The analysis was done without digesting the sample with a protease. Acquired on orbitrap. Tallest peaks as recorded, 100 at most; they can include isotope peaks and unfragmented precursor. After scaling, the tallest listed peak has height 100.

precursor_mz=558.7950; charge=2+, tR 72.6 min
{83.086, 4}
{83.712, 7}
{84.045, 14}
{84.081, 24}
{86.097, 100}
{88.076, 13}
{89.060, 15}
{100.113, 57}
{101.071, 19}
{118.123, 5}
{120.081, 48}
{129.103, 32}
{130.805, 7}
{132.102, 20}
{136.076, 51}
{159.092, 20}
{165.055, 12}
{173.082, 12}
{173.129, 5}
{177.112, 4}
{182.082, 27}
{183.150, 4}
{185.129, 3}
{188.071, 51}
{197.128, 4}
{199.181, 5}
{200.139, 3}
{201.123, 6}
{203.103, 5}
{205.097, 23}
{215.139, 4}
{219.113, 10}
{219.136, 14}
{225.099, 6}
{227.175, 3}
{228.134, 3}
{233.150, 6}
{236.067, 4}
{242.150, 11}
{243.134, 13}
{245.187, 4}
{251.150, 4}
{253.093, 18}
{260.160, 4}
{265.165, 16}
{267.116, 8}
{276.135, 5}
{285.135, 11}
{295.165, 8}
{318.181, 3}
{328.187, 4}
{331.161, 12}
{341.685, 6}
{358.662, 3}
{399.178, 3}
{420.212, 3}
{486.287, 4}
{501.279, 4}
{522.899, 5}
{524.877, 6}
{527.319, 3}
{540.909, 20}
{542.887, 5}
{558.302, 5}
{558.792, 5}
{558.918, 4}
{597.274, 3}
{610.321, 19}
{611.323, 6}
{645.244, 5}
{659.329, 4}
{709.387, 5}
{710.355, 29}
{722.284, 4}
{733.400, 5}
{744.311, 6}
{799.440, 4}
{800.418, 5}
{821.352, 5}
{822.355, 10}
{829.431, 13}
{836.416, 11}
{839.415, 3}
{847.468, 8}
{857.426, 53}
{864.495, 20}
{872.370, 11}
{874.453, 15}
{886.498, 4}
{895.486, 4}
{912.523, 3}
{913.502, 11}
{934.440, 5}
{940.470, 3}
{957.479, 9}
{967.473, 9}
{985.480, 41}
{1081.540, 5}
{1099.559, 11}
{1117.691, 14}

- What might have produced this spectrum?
  DHSRTLFQL (99%)

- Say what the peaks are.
  84.045 Q-NH3 immonium
86.097 L/I immonium
101.071 Q immonium
120.081 F immonium
132.102 y1
225.099 a2
242.150 y2-H2O
243.134 y2-NH3
253.093 b2
260.160 y2
420.212 b7-H2O++
501.279 y8++
558.792 prec++
597.274 b5
710.355 b6
829.431 a7
839.415 b7-H2O
847.468 y7-NH3
857.426 b7
864.495 y7
967.473 b8-H2O
985.480 b8

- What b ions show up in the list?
  b2, b5, b6, b7 and b8.